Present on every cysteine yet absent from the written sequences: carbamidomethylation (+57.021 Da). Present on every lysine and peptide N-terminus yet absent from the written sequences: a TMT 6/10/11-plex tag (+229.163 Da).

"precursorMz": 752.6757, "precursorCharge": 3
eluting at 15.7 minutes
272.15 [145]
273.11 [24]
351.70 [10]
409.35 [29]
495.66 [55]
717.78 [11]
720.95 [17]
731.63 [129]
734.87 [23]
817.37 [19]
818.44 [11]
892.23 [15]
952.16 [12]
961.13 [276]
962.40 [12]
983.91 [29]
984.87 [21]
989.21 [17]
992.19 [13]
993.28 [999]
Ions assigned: 272.15 = y2; 817.37 = b3; 495.66 = b5++; 993.28 = b15++; 983.91 = b15-H2O++; 818.44 = b3 isotope
ID: KDDGDSM[Oxidation]CGGPGMSDPR
Posterior probability: 45%
Also possible: KDDGDSMCGGPGM[Oxidation]SDPR 40%
Positional isomers that this scan does not fully resolve.
From protein: CLIP-associating protein 2 (CLASP2, O75122)
Measured neutral mass: 2255.005 Da

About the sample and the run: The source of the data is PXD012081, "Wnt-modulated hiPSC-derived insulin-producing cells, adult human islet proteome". Sample organism: Homo sapiens. Conditions of this sample: run type: fraction series; material: hiPSC-derived pancreatic endocrine cells and adult pancreatic islets (mixed in TMT pool); extract: basic pH reversed-phase peptide fraction. The proteins were cleaved with trypsin. Acquired on Orbitrap Fusion with CID. Expect fragment mass errors of up to 0.5 m/z.